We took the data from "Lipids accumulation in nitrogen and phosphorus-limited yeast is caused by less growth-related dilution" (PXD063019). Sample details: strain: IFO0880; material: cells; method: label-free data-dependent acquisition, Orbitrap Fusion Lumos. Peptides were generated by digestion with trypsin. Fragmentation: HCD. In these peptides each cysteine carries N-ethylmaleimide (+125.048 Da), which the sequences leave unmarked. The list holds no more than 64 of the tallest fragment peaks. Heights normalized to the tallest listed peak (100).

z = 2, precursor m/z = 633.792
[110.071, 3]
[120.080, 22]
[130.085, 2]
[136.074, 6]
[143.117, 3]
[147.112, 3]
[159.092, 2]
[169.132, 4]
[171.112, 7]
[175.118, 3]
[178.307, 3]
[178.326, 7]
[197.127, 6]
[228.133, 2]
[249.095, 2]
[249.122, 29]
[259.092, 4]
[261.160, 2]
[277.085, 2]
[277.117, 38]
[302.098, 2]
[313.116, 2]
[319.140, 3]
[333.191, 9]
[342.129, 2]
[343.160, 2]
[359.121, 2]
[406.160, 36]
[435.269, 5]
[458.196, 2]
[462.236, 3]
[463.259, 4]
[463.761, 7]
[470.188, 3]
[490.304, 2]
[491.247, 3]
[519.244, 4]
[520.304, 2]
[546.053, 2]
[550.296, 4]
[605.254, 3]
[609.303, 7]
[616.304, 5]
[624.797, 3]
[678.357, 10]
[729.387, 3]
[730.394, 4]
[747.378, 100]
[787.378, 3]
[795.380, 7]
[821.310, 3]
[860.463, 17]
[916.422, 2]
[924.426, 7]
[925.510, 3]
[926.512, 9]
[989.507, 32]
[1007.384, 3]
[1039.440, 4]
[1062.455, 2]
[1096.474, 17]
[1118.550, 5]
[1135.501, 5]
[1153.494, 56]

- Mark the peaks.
  147.112 (y1); 333.191 (y2); 462.236 (y3); 609.303 (y4); 795.380 (y5); 924.426 (y6); 1039.440 (y7); 1096.474 (y8); 1153.494 (y9); 171.112 (b2); 228.133 (b3); 343.160 (b4); 130.085 (y1-NH3); 143.117 (a2); 624.797 (precursor-H2O^2+); 302.098 (int GDE); 359.121 (int GGDE); 120.080 (immonium F); 159.092 (immonium W)

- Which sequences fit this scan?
  - IGGDEWFEWK (0.99)

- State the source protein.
  non-specific serine/threonine protein kinase (RHTO0S_02e05160g, A0A061APK5, Rhodotorula toruloides), residues 331 to 340; the same sequence is also encoded elsewhere (other genes: 2).